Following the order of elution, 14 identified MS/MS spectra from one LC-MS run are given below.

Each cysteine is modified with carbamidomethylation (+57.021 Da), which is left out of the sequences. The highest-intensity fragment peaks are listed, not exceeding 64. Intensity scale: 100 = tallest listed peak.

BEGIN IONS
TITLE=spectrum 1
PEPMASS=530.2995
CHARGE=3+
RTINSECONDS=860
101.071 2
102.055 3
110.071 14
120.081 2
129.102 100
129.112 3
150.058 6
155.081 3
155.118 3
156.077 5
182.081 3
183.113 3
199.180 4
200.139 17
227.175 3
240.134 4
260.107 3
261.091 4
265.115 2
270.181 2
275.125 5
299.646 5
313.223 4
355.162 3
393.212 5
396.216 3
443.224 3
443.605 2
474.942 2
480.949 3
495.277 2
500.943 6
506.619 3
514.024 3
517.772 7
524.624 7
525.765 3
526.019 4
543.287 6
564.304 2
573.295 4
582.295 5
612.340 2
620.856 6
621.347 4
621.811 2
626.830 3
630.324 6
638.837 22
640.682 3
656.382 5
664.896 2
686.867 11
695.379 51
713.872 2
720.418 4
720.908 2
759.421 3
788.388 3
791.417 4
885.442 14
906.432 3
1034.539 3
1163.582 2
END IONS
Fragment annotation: y1 (150.058), y6 (791.417), y6^2 (396.216), y8 (1034.539), y8^2 (517.772), y9 (1163.582), y9^2 (582.295), y10^2 (638.837), y11^2 (695.379), y12^2 (759.421), y12^3 (506.619), b2 (200.139), b3 (313.223), b12^2 (720.418), y2-H2O (260.107), y2-NH3 (261.091), y9-H2O^2 (573.295), y10-NH3^2 (630.324), y11-NH3^2 (686.867), b2-NH3 (183.113), parent-NH3^3 (524.624), internal IL-CO (199.180), internal IL (227.175), Q immonium (101.071), E immonium (102.055), R immonium (129.112)
Potential peptides:
1. AKILEKDKRTQQM, probability 99%
Error: +0.0 ppm
Intensity explained: 44%

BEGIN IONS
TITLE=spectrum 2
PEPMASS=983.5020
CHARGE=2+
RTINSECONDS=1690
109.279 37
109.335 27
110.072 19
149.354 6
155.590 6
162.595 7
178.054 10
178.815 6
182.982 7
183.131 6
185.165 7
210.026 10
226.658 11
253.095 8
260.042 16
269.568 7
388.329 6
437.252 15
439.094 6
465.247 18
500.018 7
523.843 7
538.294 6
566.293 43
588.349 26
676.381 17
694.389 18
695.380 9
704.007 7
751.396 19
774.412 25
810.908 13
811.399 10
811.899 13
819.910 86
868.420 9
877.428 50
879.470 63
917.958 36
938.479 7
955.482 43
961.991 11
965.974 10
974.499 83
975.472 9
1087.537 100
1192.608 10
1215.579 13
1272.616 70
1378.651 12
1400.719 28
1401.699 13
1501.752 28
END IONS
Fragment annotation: y5 (588.349), y7 (774.412), y10 (1087.537), y11 (1215.579), y12 (1272.616), y13 (1400.719), y14 (1501.752), y15^2 (819.910), y16^2 (877.428), b4 (465.247), b5 (566.293), b6 (694.389), b8 (879.470), b11 (1192.608), b13 (1378.651), b15^2 (811.399), b16^2 (868.420), b17^2 (917.958), y15-H2O^2 (810.908), b6-H2O (676.381), a2 (185.165), a4 (437.252), parent-H2O^2 (974.499), internal DH (253.095), H immonium (110.072), b15^2 isotope (811.899)
Potential peptides:
1. VIDHTKGQPSEGESRNVL, probability 99%
Error: -1.1 ppm
Intensity explained: 72%

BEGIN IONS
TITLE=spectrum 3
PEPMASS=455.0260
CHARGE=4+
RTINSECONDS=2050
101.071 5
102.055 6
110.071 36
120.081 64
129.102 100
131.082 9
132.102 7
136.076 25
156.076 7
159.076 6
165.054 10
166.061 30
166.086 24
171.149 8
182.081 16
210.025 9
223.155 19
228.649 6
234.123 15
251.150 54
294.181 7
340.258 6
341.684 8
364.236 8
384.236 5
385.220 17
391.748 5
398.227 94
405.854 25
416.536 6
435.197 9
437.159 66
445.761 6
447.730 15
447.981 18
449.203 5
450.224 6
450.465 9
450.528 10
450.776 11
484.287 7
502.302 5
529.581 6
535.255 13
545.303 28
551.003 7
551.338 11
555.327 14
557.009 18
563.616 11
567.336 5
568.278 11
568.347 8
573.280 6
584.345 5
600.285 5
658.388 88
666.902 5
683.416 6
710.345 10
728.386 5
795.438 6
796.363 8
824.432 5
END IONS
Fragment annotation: y1 (166.086), y2 (294.181), y9^2 (567.336), y11^2 (666.902), b3 (385.220), b4 (484.287), b5 (555.327), b6 (683.416), b7^2 (391.748), b10^2 (584.345), b14^3 (551.003), y11-NH3^2 (658.388), Q immonium (101.071), E immonium (102.055), F immonium (120.081), b14^3 isotope (551.338)
Potential peptides:
1. IRDVAKVKQENKLKF picked at isotope +1, probability 99%
Intensity explained: 26%

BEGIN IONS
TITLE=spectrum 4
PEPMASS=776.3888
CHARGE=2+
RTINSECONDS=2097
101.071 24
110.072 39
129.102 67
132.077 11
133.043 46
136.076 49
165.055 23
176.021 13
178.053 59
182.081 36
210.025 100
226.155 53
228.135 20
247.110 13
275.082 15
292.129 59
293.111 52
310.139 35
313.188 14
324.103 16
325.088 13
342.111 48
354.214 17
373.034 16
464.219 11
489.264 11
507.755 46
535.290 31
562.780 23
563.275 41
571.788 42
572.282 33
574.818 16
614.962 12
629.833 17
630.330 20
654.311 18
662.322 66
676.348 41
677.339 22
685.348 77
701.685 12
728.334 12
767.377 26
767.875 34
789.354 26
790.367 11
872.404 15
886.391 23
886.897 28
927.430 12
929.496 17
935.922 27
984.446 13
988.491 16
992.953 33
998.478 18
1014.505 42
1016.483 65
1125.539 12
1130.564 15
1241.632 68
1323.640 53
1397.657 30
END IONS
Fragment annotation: y1 (182.081), y2 (310.139), y4 (535.290), y9 (1125.539), y9^2 (563.275), y11 (1323.640), y11^2 (662.322), b3 (228.135), b10 (1016.483), b12 (1241.632), b13^2 (685.348), y2-H2O (292.129), y2-NH3 (293.111), b10-H2O (998.478), b13-H2O^2 (676.348), a2 (101.071), a10 (988.491), parent-NH3^2 (767.377), internal SPK (313.188), internal PKQ (354.214), Y immonium (136.076), parent-NH3^2 isotope (767.875)
Potential peptides:
1. AGVPTMRESSPKQY picked at isotope +1, probability 90%
Intensity explained: 43%

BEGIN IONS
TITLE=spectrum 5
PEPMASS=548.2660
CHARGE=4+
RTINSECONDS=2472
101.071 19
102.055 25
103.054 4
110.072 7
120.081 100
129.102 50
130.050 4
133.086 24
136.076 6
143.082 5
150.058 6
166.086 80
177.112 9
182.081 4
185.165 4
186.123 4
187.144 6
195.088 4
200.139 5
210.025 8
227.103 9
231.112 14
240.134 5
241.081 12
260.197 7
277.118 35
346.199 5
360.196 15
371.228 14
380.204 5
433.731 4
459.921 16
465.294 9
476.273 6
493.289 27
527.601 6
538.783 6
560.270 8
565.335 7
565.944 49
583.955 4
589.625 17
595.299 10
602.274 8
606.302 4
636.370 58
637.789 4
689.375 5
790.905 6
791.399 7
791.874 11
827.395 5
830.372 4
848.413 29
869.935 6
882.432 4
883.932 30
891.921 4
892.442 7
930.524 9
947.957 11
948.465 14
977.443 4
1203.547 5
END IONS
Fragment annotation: y1 (166.086), b5 (493.289), b7^2 (360.196), b8^2 (433.731), b14^2 (790.905), b14^3 (527.601), b15^2 (848.413), b15^3 (565.944), b16^2 (883.932), b16^3 (589.625), b17^2 (947.957), y2-H2O (277.118), a5 (465.294), internal GK (186.123), internal GH (195.088), internal PE (227.103), internal GKGH (380.204), Q immonium (101.071), E immonium (102.055), H immonium (110.072), F immonium (120.081), b17^2 isotope (948.465)
Potential peptides:
1. IGKGHPEFSTNRQQDAQEF picked at isotope +1, probability 90%
Intensity explained: 56%

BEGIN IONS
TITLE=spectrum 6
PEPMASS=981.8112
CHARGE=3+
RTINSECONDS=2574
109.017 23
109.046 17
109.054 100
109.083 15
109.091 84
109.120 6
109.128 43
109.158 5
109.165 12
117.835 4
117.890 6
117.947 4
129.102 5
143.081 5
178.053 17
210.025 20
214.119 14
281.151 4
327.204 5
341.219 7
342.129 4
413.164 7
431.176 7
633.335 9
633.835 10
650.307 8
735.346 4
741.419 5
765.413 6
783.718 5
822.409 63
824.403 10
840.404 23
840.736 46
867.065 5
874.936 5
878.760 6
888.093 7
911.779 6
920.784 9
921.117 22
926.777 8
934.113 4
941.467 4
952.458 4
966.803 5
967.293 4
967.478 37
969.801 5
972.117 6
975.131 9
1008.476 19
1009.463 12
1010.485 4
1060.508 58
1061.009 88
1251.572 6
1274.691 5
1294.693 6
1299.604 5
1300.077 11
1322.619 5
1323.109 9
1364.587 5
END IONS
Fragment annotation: y2 (281.151), y8 (822.409), y10 (1008.476), b2 (143.081), b3 (214.119), b4 (327.204), b14^2 (633.335), b21^2 (967.478), b23^2 (1060.508), y27-NH3^2 (1299.604), b29-NH3^2 (1322.619), parent-H2O^3 (975.131), b14^2 isotope (633.835), b23^2 isotope (1061.009), b29-NH3^2 isotope (1323.109)
Potential peptides:
1. AAALGPAGERAGSRPQSPSGDADARGDAAVY picked at isotope +2, probability 90%
Intensity explained: 35%

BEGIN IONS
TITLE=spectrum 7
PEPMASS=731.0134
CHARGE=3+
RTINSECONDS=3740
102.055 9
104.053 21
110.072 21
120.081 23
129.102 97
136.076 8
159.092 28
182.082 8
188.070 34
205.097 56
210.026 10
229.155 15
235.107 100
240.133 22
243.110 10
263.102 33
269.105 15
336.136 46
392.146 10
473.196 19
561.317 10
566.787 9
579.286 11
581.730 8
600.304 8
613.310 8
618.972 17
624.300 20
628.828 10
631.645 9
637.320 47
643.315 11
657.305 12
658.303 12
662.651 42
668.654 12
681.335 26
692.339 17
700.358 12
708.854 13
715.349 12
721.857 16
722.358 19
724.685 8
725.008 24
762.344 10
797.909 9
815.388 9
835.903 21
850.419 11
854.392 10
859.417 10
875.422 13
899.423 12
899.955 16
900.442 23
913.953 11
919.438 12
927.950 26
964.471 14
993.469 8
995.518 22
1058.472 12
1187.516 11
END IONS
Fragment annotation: y1 (205.097), y2 (336.136), y3 (473.196), y5 (700.358), y6 (815.388), y8 (1058.472), y9 (1187.516), y10^2 (658.303), y13^2 (835.903), y14^2 (899.955), y14^3 (600.304), y15^2 (964.471), y15^3 (643.315), y16^3 (692.339), b2 (263.102), b3 (392.146), b6 (762.344), b7 (875.422), b9^2 (566.787), b10^2 (624.300), b14^2 (859.417), b15^2 (927.950), b16^2 (993.469), b14-H2O^2 (850.419), b15-NH3^2 (919.438), a2 (235.107), parent-H2O^3 (724.685), parent-NH3^3 (725.008), internal NQ (243.110), internal HM (269.105), E immonium (102.055), M immonium (104.053), H immonium (110.072), F immonium (120.081), W immonium (159.092)
Potential peptides:
1. DFEKNQLKEDQDKVHMW picked at isotope +1, probability 99%
Intensity explained: 55%

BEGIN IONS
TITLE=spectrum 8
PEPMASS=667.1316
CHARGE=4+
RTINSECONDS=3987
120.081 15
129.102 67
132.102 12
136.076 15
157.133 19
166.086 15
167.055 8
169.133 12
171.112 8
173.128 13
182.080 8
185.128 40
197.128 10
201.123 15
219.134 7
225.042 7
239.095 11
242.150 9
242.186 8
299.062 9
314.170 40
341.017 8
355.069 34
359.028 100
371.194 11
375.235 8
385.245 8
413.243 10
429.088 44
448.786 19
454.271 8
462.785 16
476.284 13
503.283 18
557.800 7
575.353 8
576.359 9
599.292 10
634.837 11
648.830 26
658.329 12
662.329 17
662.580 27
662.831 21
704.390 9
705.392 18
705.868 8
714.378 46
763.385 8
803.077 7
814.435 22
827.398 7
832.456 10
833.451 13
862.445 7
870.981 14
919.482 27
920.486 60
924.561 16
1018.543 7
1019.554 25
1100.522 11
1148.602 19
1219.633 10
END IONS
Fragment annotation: y1 (132.102), y5 (503.283), y14^2 (714.378), y16^2 (814.435), y17^2 (870.981), b2 (242.186), b9 (924.561), b9^2 (462.785), y14-NH3^2 (705.868), b9-NH3^2 (454.271)
Potential peptides:
1. LKQKQAAGVISLPVGGNKDKENTGVL picked at isotope +1, probability 90%
Intensity explained: 15%

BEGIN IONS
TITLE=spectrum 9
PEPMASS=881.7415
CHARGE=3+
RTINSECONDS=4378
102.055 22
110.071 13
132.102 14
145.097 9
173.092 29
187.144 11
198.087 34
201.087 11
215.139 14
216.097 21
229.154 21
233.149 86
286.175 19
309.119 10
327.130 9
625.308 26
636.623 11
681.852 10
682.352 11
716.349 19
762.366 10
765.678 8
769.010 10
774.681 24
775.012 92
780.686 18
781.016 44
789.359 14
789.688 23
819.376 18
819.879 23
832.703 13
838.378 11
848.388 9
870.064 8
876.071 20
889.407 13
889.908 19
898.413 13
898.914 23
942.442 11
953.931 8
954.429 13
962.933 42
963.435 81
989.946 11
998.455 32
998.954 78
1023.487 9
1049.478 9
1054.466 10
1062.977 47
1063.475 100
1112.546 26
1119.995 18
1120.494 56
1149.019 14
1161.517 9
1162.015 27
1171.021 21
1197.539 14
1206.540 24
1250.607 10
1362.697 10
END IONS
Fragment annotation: y1 (132.102), y2 (233.149), y8 (848.388), b6 (716.349), b8 (942.442), b10 (1112.546), b11^2 (625.308), b12 (1362.697), b12^2 (681.852), b14^2 (819.376), b16^2 (898.413), b17^2 (962.933), b18^2 (998.455), b19^2 (1062.977), b20^2 (1119.995), y2-H2O (215.139), y3-H2O (286.175), b16-H2O^2 (889.407), b16-NH3^2 (889.908), b17-H2O^2 (953.931), b17-NH3^2 (954.429), b18-NH3^2 (989.946), b19-NH3^2 (1054.466), b21-H2O^2 (1161.517), b21-NH3^2 (1162.015), b22-NH3^2 (1197.539), parent-NH3^3 (876.071), E immonium (102.055), H immonium (110.071), b12^2 isotope (682.352), b14^2 isotope (819.879), b16^2 isotope (898.914), b17^2 isotope (963.435), b19^2 isotope (1063.475)
Potential peptides:
1. SARLCQPEGIHICDGTEAENTATL, probability 99%
Error: -1.4 ppm
Intensity explained: 56%

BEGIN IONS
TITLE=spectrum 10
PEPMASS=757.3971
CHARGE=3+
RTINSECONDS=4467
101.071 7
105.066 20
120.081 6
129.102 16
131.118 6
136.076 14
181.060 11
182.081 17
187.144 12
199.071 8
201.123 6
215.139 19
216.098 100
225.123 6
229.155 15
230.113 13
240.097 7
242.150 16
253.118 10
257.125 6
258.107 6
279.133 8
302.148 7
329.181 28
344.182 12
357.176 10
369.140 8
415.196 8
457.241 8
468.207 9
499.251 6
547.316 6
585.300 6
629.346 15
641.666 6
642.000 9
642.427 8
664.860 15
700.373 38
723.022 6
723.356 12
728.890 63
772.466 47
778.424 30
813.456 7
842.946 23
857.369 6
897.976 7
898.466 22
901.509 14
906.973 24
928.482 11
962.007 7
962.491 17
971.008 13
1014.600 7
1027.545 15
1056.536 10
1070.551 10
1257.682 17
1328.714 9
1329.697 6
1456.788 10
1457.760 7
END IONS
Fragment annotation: y5 (547.316), y7 (772.466), y8 (901.509), y9 (1014.600), y12 (1257.682), y12^2 (629.346), y13 (1328.714), y13^2 (664.860), y14^2 (700.373), y15 (1456.788), y15^2 (728.890), y16^2 (778.424), y17^2 (842.946), y18^2 (906.973), y19^2 (971.008), y20^2 (1027.545), b2 (216.098), b3 (329.181), b4 (457.241), b5 (585.300), y2-H2O (201.123), y18-H2O^2 (897.976), y18-NH3^2 (898.466), y19-H2O^2 (962.007), y19-NH3^2 (962.491), b2-NH3 (199.071), internal QE-CO (230.113), internal QE-H2O (240.097), internal QL (242.150), internal QQ (257.125), internal QE (258.107), internal QEV (357.176), internal LQQE (499.251), Q immonium (101.071)
Potential peptides:
1. SQLQQEVGAAGGELEPKTRASL picked at isotope +1, probability 99%
Intensity explained: 68%

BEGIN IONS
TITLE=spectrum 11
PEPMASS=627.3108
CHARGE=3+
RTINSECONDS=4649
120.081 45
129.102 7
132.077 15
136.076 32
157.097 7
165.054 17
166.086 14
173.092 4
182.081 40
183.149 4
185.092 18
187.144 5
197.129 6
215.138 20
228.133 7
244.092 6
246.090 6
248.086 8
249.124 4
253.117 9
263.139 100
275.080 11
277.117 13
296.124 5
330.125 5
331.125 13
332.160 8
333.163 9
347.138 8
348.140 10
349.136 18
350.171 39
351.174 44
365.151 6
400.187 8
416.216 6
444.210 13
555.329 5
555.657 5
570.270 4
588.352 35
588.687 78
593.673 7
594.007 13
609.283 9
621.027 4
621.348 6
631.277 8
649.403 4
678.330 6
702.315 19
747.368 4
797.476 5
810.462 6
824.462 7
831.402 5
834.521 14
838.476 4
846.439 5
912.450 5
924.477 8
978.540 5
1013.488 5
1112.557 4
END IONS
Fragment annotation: y1 (182.081), y2 (253.117), b6 (631.277), b7 (702.315), b8^2 (400.187), b9 (912.450), b11 (1112.557), b13^2 (678.330), Y immonium (136.076)
Potential peptides:
1. TNRSGDAPLTVNELGTAY picked at isotope +1, probability 99%
Intensity explained: 15%

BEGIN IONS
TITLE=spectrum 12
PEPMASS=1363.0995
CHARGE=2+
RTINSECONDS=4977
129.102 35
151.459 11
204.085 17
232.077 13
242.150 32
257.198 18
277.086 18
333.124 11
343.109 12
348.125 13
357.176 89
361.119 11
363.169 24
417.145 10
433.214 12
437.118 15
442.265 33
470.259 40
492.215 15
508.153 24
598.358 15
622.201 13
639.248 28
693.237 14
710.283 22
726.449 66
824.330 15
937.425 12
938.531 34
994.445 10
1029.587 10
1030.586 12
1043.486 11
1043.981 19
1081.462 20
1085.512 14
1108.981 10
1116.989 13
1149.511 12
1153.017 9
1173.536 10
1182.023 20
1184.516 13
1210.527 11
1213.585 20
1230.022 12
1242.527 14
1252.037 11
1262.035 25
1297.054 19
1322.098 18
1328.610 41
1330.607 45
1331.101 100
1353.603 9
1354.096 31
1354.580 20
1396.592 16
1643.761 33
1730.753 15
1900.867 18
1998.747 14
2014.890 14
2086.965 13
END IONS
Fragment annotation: y3 (363.169), y4 (492.215), y5 (639.248), y6 (710.283), y7 (824.330), y8 (937.425), y9 (994.445), y10 (1081.462), y12 (1396.592), y17 (1998.747), y20^2 (1184.516), b2 (242.150), b3 (357.176), b4 (470.259), b5 (598.358), b6 (726.449), b8 (938.531), b10 (1213.585), b11 (1328.610), b14 (1730.753), b16 (1900.867), b17 (2014.890), b18^2 (1043.486), b19^2 (1116.989), b22^2 (1297.054), a4 (442.265), parent-CH4SO^2 (1330.607), parent-H2O^2 (1353.603), parent-NH3^2 (1354.096), internal CA (232.077), internal KK (257.198), internal M(ox)E (277.086), internal NAM(ox) (333.124), internal ECA-H2O (343.109), internal ECA (361.119), internal M(ox)EC (437.118), internal AM(ox)EC (508.153), b18^2 isotope (1043.981), parent-CH4SO^2 isotope (1331.101)
Potential peptides:
1. LQDIKKPDCDDWESGLNAM(ox)ECAL picked at isotope +1, probability 99%
Intensity explained: 72%

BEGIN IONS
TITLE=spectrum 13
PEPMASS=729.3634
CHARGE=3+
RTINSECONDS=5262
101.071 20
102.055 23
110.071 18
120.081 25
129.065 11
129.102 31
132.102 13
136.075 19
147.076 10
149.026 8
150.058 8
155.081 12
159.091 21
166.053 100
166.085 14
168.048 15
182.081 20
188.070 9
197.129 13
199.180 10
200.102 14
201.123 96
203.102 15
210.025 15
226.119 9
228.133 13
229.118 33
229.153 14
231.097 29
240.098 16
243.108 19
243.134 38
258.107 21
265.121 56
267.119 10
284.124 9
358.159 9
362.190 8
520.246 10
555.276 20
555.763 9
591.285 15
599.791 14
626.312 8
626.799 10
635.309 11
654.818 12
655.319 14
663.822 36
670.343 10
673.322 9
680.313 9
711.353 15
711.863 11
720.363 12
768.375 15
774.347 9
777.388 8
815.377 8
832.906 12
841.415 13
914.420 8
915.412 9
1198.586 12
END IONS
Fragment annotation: y1 (132.102), y3 (362.190), b2 (258.107), b11 (1198.586), b11^2 (599.791), b12^2 (635.309), b13^2 (663.822), b14^2 (720.363), b15^2 (777.388), b16^2 (841.415), y2-H2O (243.134), b2-H2O (240.098), b9-NH3^2 (520.246), b10-H2O^2 (555.276), b10-NH3^2 (555.763), b11-NH3^2 (591.285), b12-H2O^2 (626.312), b12-NH3^2 (626.799), b13-H2O^2 (654.818), b14-H2O^2 (711.353), b15-H2O^2 (768.375), b16-NH3^2 (832.906), a1 (101.071), internal AAG (200.102), E immonium (102.055), b13-H2O^2 isotope (655.319)
Potential peptides:
1. QEAQSRLNEAAAGLNQAATEL picked at isotope +1, probability 90%
Intensity explained: 35%

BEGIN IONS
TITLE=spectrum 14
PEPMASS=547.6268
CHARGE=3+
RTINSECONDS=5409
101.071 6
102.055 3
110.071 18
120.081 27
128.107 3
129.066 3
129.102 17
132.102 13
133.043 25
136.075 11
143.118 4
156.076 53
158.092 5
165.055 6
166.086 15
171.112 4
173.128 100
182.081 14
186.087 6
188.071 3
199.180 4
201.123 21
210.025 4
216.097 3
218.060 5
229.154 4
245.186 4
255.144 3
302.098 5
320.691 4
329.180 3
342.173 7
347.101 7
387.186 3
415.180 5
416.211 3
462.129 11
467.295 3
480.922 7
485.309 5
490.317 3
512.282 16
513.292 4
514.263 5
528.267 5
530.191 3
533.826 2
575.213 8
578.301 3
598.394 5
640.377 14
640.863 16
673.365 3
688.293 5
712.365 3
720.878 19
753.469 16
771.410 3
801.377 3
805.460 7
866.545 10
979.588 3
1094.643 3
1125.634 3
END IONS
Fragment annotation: y1 (156.076), y2 (255.144), y3 (342.173), y5 (512.282), y6 (640.377), y6^2 (320.691), y8 (866.545), y9^2 (490.317), y12^2 (640.863), y13^2 (720.878), y13^3 (480.922), b2 (201.123), y13-NH3^2 (712.365), a2 (173.128), internal GI-CO (143.118), internal GI (171.112), internal CG (218.060), internal GED (302.098), internal CGE (347.101), internal GEDL (415.180), internal CGED (462.129), E immonium (102.055), H immonium (110.071), C(cam) immonium (133.043)
Potential peptides:
1. SLCGEDLIIKGISVH, probability 90%
Error: -1.1 ppm
Intensity explained: 59%

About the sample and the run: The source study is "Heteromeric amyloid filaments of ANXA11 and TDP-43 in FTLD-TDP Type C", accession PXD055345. The specimen is from Homo sapiens. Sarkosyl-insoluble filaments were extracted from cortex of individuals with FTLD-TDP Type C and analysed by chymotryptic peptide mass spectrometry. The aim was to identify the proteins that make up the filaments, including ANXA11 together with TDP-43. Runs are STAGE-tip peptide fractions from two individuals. Conditions of this sample: material: prefrontal cortex, sarkosyl-insoluble filament extract; clinical group: FTLD-TDP type C; extract: sarkosyl-insoluble, chymotrypsin digest; fraction: 2. Proteins were cut into peptides with chymotrypsin. Recorded with HCD fragmentation (instrument: Q Exactive Plus).